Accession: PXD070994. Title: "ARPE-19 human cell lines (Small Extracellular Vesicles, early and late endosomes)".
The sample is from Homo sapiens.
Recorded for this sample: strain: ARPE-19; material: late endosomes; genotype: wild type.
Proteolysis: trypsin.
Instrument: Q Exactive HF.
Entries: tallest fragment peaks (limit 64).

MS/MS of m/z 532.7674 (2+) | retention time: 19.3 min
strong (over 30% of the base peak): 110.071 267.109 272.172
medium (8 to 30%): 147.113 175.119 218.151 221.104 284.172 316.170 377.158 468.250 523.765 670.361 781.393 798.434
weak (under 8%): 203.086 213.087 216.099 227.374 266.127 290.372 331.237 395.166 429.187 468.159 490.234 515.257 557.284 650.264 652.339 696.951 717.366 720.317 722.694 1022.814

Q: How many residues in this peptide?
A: Its length is 8 residues.

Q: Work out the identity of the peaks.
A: 147.11 [y(1)+], 284.17 [y(2)+], 557.28 [y(4)+], 670.36 [y(5)+], 798.43 [y(6)+], 468.25 [y(7)++], 267.11 [b(2)+], 395.17 [b(3)+], 781.39 [y(6)-NH3+], 377.16 [b(3)-H2O+], 490.23 [b(4)-H2O+], 650.26 [b(5)-H2O+], 523.77 [p-H2O++], 266.13 [int. HQ], 110.07 [H immonium]

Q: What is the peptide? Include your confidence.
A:
1. EHQIC[Carbamidomethyl]IHK, 99%

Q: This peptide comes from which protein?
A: Autophagy-related protein 9A (ATG9A, Q7Z3C6), residues 193 to 200.

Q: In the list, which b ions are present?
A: b2 and b3.

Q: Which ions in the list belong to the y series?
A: y1, y2, y4, y5, y6 and y7.

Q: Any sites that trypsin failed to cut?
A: It has none.